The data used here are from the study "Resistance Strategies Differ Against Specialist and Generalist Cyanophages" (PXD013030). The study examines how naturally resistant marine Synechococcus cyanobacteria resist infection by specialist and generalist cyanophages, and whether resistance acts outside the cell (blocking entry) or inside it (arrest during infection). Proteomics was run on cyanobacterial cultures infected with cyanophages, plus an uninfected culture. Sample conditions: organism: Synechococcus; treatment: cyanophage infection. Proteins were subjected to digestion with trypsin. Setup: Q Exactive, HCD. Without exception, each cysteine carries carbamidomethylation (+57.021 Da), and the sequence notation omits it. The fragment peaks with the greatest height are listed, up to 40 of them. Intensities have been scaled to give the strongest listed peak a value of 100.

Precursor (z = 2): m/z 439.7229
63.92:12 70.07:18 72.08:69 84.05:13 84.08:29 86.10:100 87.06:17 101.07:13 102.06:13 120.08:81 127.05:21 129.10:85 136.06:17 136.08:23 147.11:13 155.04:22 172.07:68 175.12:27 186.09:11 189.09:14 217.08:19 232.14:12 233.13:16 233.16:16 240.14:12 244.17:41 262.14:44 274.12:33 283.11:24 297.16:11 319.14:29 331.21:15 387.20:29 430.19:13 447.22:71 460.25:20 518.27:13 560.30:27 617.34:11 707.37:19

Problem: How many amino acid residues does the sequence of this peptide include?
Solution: Residues: 8.

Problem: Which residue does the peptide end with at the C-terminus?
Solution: Aspartate, written D.

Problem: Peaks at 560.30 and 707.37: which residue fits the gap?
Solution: Observed 147.07, residue mass 147.07, matched to phenylalanine (F).

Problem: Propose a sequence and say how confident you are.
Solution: {"GNFLGQKD": "95%"}

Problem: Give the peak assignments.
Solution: Q-NH3 immonium (84.05); K-NH3 immonium (84.08); L/I immonium (86.10); N immonium (87.06); Q immonium (101.07); F immonium (120.08); b2-NH3 (155.04); b2 (172.07); internal GQ (186.09); y2 (262.14); b3 (319.14); y4-NH3 (430.19); y4 (447.22); y5 (560.30); y6 (707.37)

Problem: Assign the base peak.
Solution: Assignment for m/z 86.10: L/I immonium, i.e. the immonium ion of leucine or isoleucine.